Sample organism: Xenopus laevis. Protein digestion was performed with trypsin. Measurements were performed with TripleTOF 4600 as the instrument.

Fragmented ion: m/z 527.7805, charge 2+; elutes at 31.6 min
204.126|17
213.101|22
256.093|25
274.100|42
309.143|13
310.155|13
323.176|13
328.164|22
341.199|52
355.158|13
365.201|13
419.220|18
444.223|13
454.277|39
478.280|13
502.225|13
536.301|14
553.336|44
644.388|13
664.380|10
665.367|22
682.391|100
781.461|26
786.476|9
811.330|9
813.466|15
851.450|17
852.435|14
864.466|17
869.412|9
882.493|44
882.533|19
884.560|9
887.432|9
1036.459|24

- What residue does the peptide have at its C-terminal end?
  K, lysine.

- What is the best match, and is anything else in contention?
  1. GDTVEVLHGK - 0.99

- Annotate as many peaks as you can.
  256.093: b3-H2O, 274.100: b3, 341.199: y3, 355.158: b4-H2O, 454.277: y4, 553.336: y5, 664.380: y6-H2O, 665.367: y6-NH3, 682.391: y6, 781.461: y7, 882.493: y8

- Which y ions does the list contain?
  y3, y4, y5, y6, y7 and y8.

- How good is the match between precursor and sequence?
  Referenced to the computed m/z of 527.7800, the error is +0.9 ppm.

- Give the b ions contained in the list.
  b3.

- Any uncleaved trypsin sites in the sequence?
  Missed sites: 0.